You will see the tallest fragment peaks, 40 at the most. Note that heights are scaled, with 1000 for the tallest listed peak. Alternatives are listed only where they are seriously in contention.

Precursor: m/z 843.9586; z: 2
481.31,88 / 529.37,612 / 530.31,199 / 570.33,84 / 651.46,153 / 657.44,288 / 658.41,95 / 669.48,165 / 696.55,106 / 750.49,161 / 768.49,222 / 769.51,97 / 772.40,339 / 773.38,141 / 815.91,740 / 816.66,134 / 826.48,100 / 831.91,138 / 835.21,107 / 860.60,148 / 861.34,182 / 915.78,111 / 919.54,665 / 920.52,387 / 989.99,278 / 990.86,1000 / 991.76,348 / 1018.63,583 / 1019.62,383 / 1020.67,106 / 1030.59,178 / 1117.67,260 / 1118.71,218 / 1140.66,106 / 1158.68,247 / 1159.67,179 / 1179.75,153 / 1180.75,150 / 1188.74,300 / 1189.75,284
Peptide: IAGASVAVVFDQPGVTR, fairly confident
Modified residues: none; Error: -4.4 ppm; Matched intensity: 64%; Backbone bonds with an ion: 7 of 16; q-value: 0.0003; Protein: Uncharacterized protein (CHLRE_16g658526v5, A0A2K3CTC6); Position in protein: 186-202; Precursor neutral mass: 1685.903 Da
Annotation: 481.31 is b6-H2O, 529.37 is y5, 530.31 is y5 iso1, 570.33 is b7, 651.46 is b8-H2O, 657.44 is y6, 658.41 is y6 iso1, 669.48 is b8, 750.49 is b9-H2O, 768.49 is b9, 769.51 is b9 iso1, 772.40 is y7, 773.38 is y7 iso1, 835.21 is parent-H2O(2+), 919.54 is y8, 920.52 is y8 iso1, 1018.63 is y9, 1019.62 is y9 iso1, 1030.59 is b11, 1117.67 is y10, 1118.71 is y10 iso1, 1140.66 is b12-H2O, 1158.68 is b12, 1159.67 is b12 iso1, 1188.74 is y11, 1189.75 is y11 iso1

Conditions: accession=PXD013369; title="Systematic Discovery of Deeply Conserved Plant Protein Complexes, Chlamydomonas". Species sampled: Chlamydomonas reinhardtii. Conditions of this sample: run type: fraction series; strain: UTEX 2337 (cell wall-less); material: whole cells; extract: nuclear extract (CelLytic PN kit); method: size exclusion fractionation (BioSep-SEC-s4000), Orbitrap Fusion; fraction: 34. Protease for the digest: trypsin. Fragment m/z values are accurate only to about 0.5.